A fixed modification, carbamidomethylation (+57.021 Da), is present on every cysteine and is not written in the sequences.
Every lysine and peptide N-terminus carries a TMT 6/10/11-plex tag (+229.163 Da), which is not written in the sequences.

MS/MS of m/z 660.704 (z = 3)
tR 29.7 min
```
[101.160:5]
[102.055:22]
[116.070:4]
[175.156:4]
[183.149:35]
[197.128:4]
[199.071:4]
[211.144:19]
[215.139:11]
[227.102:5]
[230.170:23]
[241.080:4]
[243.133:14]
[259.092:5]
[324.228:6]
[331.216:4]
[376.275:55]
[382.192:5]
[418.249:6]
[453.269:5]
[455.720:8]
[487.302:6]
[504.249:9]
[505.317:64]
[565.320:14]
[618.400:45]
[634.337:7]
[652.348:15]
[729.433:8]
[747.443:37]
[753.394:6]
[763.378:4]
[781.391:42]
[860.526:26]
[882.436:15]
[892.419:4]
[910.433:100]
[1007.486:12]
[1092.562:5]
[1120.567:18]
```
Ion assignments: E immonium (102.055) | PI-CO internal (183.149) | PI internal (211.144) | LE-CO internal (215.139) | EP internal (227.102) | tag ion (230.170) | EE-H2O internal (241.080) | LE internal (243.133) | EE internal (259.092) | PIL internal (324.228) | b(1) (331.216) | y(1) (376.275) | b(2) (418.249) | EPIL internal (453.269) | y(2) (505.317) | b(3) (565.320) | y(3) (618.400) | b(4)-H2O (634.337) | b(4) (652.348) | y(4)-H2O (729.433) | y(4) (747.443) | a(5) (753.394) | b(5)-H2O (763.378) | b(5) (781.391) | y(5) (860.526) | a(6) (882.436) | b(6)-H2O (892.419) | b(6) (910.433) | b(7) (1007.486) | b(8) (1120.567)
Proposed peptide: TSFSEEPILELEK
Confidence: almost certain
Matched intensity: 92%
Bond coverage: 12 of 12
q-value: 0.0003
Source protein: Metabolism of cobalamin associated B (MMAB, A0A8V0ZLS8)
Position in protein: 130-142
Species: Gallus gallus
Measured neutral mass: 1979.090 Da
Order not shown by the fragments: none

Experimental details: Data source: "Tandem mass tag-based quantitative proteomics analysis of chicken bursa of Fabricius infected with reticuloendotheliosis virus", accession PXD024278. Biological source: Gallus gallus. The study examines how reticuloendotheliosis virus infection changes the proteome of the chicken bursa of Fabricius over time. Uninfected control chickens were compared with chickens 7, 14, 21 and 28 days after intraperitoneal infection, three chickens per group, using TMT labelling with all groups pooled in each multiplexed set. Sample details: strain: specific-pathogen-free chicken; material: bursa of Fabricius; fraction: 5. Protein cleavage by trypsin. MS instrument: Q Exactive Plus | fragmentation: HCD.